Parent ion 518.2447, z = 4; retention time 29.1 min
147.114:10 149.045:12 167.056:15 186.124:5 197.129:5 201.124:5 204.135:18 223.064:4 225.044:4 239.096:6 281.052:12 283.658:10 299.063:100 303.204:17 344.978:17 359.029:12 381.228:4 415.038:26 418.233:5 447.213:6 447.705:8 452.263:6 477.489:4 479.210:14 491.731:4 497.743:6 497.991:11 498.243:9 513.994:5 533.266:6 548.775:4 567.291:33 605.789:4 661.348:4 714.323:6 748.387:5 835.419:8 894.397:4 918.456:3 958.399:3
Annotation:
b5-NH3 567.291
y2 204.135
y3 303.204
b8-H2O^2 479.210
b5-H2O^2 283.658
y1 147.114
y8 835.419
y12^3 447.213
b6-NH3 714.323
b4-NH3 452.263
precursor-NH3^4 513.994
y2-H2O 186.124
y7 748.387
y4 418.233
b3-NH3 381.228
y11^2 605.789
y9^2 491.731
y9-CH4SO 918.456
b8-NH3 958.399
Top hit: QLRADM(ox)EDLM(ox)SSKDDVGK
Assignment confidence: secure, 99%
Not ruled out: none
Molecular formula: C82H140N24O34S2
Monoisotopic mass: 2068.9405 Da
Intensity explained: 38%
Bond coverage: 9 of 17
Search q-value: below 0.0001
Taxon: Homo sapiens
Measured neutral mass: 2068.950 Da
Order not fixed by the main ion series: Q1-M6, D8-L9, S12-D14

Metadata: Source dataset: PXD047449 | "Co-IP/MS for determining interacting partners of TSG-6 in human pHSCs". Biological source: Homo sapiens. Peptides were generated by digestion with trypsin. The instrument in this experiment was Orbitrap Fusion; ions were fragmented by HCD.